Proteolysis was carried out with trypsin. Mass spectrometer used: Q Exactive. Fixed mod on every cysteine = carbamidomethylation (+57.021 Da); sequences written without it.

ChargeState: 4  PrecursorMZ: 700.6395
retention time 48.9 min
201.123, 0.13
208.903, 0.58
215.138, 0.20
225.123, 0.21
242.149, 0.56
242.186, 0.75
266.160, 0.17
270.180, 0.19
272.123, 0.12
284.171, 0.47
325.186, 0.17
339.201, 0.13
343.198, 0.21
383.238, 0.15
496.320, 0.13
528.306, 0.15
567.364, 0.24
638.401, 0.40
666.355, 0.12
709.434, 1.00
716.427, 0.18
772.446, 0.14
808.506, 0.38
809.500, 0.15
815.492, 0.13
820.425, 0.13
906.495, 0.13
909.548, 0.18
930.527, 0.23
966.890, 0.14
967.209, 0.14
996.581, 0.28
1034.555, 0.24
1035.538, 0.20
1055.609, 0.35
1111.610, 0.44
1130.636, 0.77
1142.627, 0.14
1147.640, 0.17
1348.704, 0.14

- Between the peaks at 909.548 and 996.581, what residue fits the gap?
  Between the peaks lies a gap of 87.033, matching serine (S), for which the residue mass is 87.032.

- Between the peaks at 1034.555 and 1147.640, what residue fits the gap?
  The interval measures 113.085 and matches leucine or isoleucine (L/I), residue mass 113.084.

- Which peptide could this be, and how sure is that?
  {"IQTLVGDAHVLGALSGGVDSTVAAALVHK": 0.99}

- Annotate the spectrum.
  y7 = 709.434, b11-NH3 = 1130.636, b2 = 242.149, y2 = 284.171, y11 = 1111.610, y6 = 638.401, y8 = 808.506, y10 = 996.581, y5 = 567.364, b10 = 1034.555, b3 = 343.198, b2-NH3 = 225.123, internal-TL = 215.138, internal-LVG = 270.180, y9 = 909.548, y2-H2O = 266.160, b3-H2O = 325.186, b11 = 1147.640, y3 = 383.238, internal-LS = 201.123, y4 = 496.320, internal-VGD = 272.123

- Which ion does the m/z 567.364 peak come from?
  The ion y5 gives the peak at m/z 567.364; it corresponds to the last 5 residues (ALVHK), charge 1+.